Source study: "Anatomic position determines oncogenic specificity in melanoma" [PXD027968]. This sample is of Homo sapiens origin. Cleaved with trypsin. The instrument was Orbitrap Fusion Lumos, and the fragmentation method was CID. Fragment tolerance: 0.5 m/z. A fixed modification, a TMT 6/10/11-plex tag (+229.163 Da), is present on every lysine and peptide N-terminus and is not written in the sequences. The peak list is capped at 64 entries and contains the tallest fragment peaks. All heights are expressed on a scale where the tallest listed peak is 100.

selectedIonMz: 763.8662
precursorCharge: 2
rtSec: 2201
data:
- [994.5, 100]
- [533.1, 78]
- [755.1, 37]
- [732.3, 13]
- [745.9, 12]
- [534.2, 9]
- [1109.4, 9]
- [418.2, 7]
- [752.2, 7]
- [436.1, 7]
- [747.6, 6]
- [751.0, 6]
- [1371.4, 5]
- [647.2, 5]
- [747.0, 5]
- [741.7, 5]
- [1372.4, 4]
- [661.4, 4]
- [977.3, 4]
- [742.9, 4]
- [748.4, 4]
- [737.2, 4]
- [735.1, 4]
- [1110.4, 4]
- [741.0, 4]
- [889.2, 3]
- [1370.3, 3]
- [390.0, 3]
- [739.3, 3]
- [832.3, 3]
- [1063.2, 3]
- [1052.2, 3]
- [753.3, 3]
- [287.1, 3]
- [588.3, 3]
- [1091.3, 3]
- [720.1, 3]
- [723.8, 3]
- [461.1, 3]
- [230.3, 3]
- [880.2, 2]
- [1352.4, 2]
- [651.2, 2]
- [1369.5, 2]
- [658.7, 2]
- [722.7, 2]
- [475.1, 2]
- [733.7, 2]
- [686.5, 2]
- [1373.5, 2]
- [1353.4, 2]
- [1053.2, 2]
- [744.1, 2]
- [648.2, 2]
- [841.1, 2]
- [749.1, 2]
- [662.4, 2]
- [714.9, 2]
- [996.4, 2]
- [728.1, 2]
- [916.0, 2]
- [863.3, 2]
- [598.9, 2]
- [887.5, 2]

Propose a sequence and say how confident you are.
GMDNQGGYGSVGR
Conf.: 99%

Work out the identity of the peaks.
287.1: b1 | 475.1: y5 | 533.1: b3 | 534.2: b3 M+1 | 647.2: b4 | 648.2: b4 M+1 | 752.2: y8 | 753.3: y8 M+1 | 755.1: prec-H2O++ | 832.3: b6 | 863.3: y9-NH3 | 889.2: b7 | 977.3: y10-NH3 | 994.5: y10 | 1109.4: y11 or b9 | 1352.4: b12 | 1353.4: b12 M+1

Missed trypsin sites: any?
No missed cleavages.

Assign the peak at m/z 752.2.
At m/z 752.2: y8, corresponding to the last 8 residues (GGYGSVGR), charge 1+.

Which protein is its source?
Heterogeneous nuclear ribonucleoprotein H3 (HNRNPH3, P31942), residues 289 to 301.

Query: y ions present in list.
y5, y8 and y10.